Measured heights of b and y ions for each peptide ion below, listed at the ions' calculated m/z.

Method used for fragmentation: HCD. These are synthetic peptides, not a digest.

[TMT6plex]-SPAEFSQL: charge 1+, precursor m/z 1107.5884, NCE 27
260.160; 2% y2
317.202; 79% b1
347.193; 2% y3
414.255; 3% b2
485.292; 33% b3
494.261; 4% y4
614.335; 100% b4
623.304; 2% y5
761.403; 80% b5
791.393; 97% y7
848.435; 59% b6
976.494; 70% b7

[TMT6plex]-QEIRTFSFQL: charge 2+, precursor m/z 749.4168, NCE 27
260.160; 13% y2
358.229; 18% b1
407.229; 5% y3
429.256; 5% b5²⁺
487.271; 42% b2
502.790; 6% b6²⁺
546.306; 7% b7²⁺
600.355; 9% b3
619.840; 21% b8²⁺
683.869; 100% b9²⁺
898.478; 8% y7
1004.573; 4% b6
1011.562; 25% y8
1091.605; 4% b7
1140.605; 6% y9
1238.673; 11% b8

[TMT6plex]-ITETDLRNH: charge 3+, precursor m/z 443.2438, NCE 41
156.077; 100% y1
270.120; 18% y2
270.156; 34% y4²⁺
343.254; 97% b1
426.221; 24% y3
444.302; 74% b2
529.806; 7% b7²⁺
539.305; 49% y4
573.345; 49% b3
654.332; 21% y5
674.392; 9% b4
755.379; 11% y6
789.419; 47% b5
884.422; 4% y7
902.503; 5% b6
985.470; 3% y8

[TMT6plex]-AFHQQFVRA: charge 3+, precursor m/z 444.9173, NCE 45
246.156; 8% y2
293.171; 3% b3²⁺
301.207; 100% b1
345.224; 6% y3
357.200; 8% b4²⁺
448.276; 60% b2
492.293; 12% y4
585.335; 10% b3
620.352; 5% y5
748.410; 4% y6

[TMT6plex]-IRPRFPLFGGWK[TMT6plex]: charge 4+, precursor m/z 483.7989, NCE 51
250.181; 10% b2²⁺
251.508; 19% b4³⁺
300.531; 3% b5³⁺
332.882; 14% b6³⁺
343.254; 9% b1
370.576; 2% b7³⁺
376.276; 100% y1
376.758; 20% b4²⁺
450.292; 3% b5²⁺
498.819; 11% b6²⁺
555.361; 6% b7²⁺
562.355; 10% y2
596.408; 4% b3
619.377; 8% y3
657.406; 2% b9²⁺
676.398; 12% y4
823.466; 2% y5